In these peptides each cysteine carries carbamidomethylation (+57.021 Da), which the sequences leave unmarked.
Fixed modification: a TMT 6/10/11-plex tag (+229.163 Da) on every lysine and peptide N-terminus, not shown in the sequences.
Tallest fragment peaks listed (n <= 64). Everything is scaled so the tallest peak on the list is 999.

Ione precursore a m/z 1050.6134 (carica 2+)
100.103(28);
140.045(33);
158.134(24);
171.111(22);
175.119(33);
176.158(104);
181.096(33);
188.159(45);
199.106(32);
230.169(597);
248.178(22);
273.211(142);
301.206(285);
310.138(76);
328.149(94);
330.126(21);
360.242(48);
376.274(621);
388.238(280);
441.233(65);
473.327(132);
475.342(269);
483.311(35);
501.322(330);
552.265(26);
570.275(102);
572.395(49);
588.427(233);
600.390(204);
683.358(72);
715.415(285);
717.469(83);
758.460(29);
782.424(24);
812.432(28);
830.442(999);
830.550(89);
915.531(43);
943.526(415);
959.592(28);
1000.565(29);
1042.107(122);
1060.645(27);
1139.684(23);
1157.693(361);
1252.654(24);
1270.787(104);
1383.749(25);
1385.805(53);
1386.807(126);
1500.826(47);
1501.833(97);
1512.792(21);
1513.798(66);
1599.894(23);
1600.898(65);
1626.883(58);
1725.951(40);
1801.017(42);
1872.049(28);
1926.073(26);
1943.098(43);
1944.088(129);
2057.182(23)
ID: ASLVDDIPTELELVK [almost certain, 99%]
PTMs: only the fixed ones; Theoretical neutral mass: 2099.2131 Da; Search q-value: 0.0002; Protein match: Eukaryotic translation initiation factor 3 subunit M (v1g192238, A7SPX9); Location: 136-150; Species: Nematostella vectensis; Measured neutral mass: 2099.212 Da; Stretches of unproven order: none
Marked peaks: y1 (376.274); y2 (475.342); y3 (588.427); y4 (717.469); y5 (830.550); y6 (959.592); y7 (1060.645); y8 (1157.693); y9 (1270.787); y10 (1385.805); y11 (1500.826); y12 (1599.894); b1 (301.206); b2 (388.238); b3 (501.322); b4 (600.390); b5 (715.415); b6 (830.442); b7 (943.526); b11 (1383.749); b12 (1512.792); y8-H2O (1139.684); b3-H2O (483.311); b6-H2O (812.432); b10-H2O (1252.654); a1 (273.211); a2 (360.242); a3 (473.327); a4 (572.395); a7 (915.531); int(PT-CO) (171.111); int(PT-H2O) (181.096); int(PT) (199.106); int(PTE-H2O) (310.138); int(PTE) (328.149); int(VDD) (330.126); int(IPTE) (441.233); int(PTELE) (570.275); int(PTELEL) (683.358); whole tag (230.169)

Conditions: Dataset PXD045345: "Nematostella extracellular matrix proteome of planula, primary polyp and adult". Organism of origin: Nematostella vectensis. Conditions of this sample: material: decellularized mesoglea (extracellular matrix). Proteins were cut into peptides with trypsin. The instrument used was Q Exactive.